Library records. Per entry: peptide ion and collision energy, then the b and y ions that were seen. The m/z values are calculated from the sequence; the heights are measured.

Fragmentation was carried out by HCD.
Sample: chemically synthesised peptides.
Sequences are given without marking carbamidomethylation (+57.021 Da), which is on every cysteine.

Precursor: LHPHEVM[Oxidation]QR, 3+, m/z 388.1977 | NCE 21
{251.150, 43} (b2)
{275.144, 3} (y4²⁺)
{307.656, 7} (b5²⁺)
{357.190, 4} (b6²⁺)
{408.195, 17} (y6²⁺)
{450.213, 7} (y3)
{456.721, 100} (y7²⁺)
{485.262, 3} (b4)
{525.251, 8} (y8²⁺)
{549.281, 5} (y4)
{614.305, 4} (b5)
{678.324, 9} (y5)
{815.383, 3} (y6)

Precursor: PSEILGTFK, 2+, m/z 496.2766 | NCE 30
{147.113, 20} (y1)
{185.092, 24} (b2)
{294.181, 12} (y2)
{314.135, 18} (b3)
{395.229, 7} (y3)
{427.219, 13} (b4)
{452.250, 25} (y4)
{540.303, 5} (b5)
{565.334, 26} (y5)
{678.419, 21} (y6)
{807.461, 37} (y7)
{894.493, 100} (y8)

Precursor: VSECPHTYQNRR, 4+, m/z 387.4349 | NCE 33
{175.119, 18} (y1)
{325.502, 10} (y7³⁺)
{331.220, 2} (y2)
{357.853, 6} (y8³⁺)
{368.696, 3} (y5²⁺)
{411.196, 5} (y9³⁺)
{419.220, 18} (y6²⁺)
{483.221, 3} (y11³⁺)
{487.749, 28} (y7²⁺)
{536.276, 100} (y8²⁺)
{616.291, 36} (y9²⁺)
{680.812, 3} (y10²⁺)
{837.433, 3} (y6)

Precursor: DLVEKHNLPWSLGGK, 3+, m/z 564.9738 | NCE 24
{147.113, 11} (y1)
{229.118, 37} (b2)
{261.156, 6} (y3)
{328.187, 7} (b3)
{372.706, 54} (y7²⁺)
{374.240, 3} (y4)
{418.717, 34} (b7²⁺)
{429.248, 3} (y8²⁺)
{461.272, 42} (y5)
{475.259, 69} (b8²⁺)
{523.785, 4} (b9²⁺)
{554.799, 6} (y10²⁺)
{618.846, 10} (y11²⁺)
{647.351, 9} (y6)
{660.341, 6} (b11²⁺)
{683.367, 26} (y12²⁺)
{716.883, 3} (b12²⁺)
{722.383, 7} (b6)
{732.902, 87} (y13²⁺)
{744.404, 100} (y7)
{745.394, 41} (b13²⁺)
{773.904, 3} (b14²⁺)
{836.426, 7} (b7)
{857.488, 3} (y8)
{949.510, 16} (b8)

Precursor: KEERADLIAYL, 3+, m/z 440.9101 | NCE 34
{132.102, 100} (y1)
{258.145, 1} (b2)
{295.165, 18} (y2)
{307.666, 1} (b5²⁺)
{365.180, 34} (b6²⁺)
{421.722, 39} (b7²⁺)
{478.264, 27} (b8²⁺)
{513.783, 18} (b9²⁺)
{543.289, 1} (b4)
{595.314, 1} (b10²⁺)
{614.326, 2} (b5)
{729.353, 9} (b6)
{842.437, 19} (b7)
{955.521, 8} (b8)
{1026.558, 18} (b9)

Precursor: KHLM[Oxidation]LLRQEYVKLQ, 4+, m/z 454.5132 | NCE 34
{147.076, 68} (y1)
{244.166, 4} (y4²⁺)
{260.160, 48} (y2)
{263.644, 10} (b4²⁺)
{266.161, 33} (b2)
{320.186, 6} (b5²⁺)
{346.208, 5} (b8³⁺)
{376.728, 3} (b6²⁺)
{379.245, 24} (b3)
{388.255, 82} (y3)
{389.222, 14} (b9³⁺)
{454.248, 19} (y7²⁺)
{487.324, 61} (y4)
{517.297, 4} (y12³⁺)
{518.808, 13} (b8²⁺)
{526.281, 13} (b4)
{532.298, 27} (y8²⁺)
{556.992, 5} (b13³⁺)
{583.329, 100} (b9²⁺)
{588.840, 41} (y9²⁺)
{639.365, 6} (b5)
{645.382, 19} (y10²⁺)
{664.861, 73} (b10²⁺)
{714.395, 41} (b11²⁺)
{778.443, 5} (b12²⁺)

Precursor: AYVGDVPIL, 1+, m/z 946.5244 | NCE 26
{235.108, 8} (b2)
{334.176, 14} (b3)
{342.239, 100} (y3)
{441.307, 22} (y4)
{506.225, 62} (b5)
{605.293, 69} (b6)
{815.430, 10} (b8)

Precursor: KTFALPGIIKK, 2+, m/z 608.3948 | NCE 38
{147.113, 48} (y1)
{230.150, 13} (b2)
{275.208, 43} (y2)
{388.292, 25} (y3)
{448.255, 7} (b4)
{558.397, 5} (y5)
{561.340, 17} (b5)
{655.450, 100} (y6)
{715.414, 19} (b7)
{768.534, 16} (y7)
{828.498, 12} (b8)
{839.571, 14} (y8)
{941.582, 5} (b9)
{986.640, 28} (y9)
{1087.687, 24} (y10)

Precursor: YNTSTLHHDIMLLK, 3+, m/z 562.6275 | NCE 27
{147.113, 15} (y1)
{260.197, 6} (y2)
{278.114, 23} (b2)
{373.281, 3} (y3)
{379.161, 4} (b3)
{409.196, 2} (b7²⁺)
{435.249, 7} (y7²⁺)
{503.779, 9} (y8²⁺)
{560.321, 3} (y9²⁺)
{591.781, 2} (b10²⁺)
{610.845, 11} (y10²⁺)
{617.405, 3} (y5)
{654.361, 33} (y11²⁺)
{657.301, 3} (b11²⁺)
{704.884, 100} (y12²⁺)
{713.843, 3} (b12²⁺)
{732.432, 6} (y6)
{761.906, 59} (y13²⁺)
{869.491, 7} (y7)
{1006.550, 5} (y8)

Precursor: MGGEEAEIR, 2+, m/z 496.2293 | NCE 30
{175.119, 7} (y1)
{189.069, 18} (b2)
{246.091, 11} (b3)
{288.203, 15} (y2)
{373.688, 1} (y6²⁺)
{375.133, 4} (b4)
{402.198, 1} (y7²⁺)
{417.246, 7} (y3)
{430.709, 1} (y8²⁺)
{488.283, 21} (y4)
{504.176, 1} (b5)
{575.213, 1} (b6)
{617.325, 31} (y5)
{704.256, 1} (b7)
{746.368, 8} (y6)
{803.389, 35} (y7)
{860.411, 100} (y8)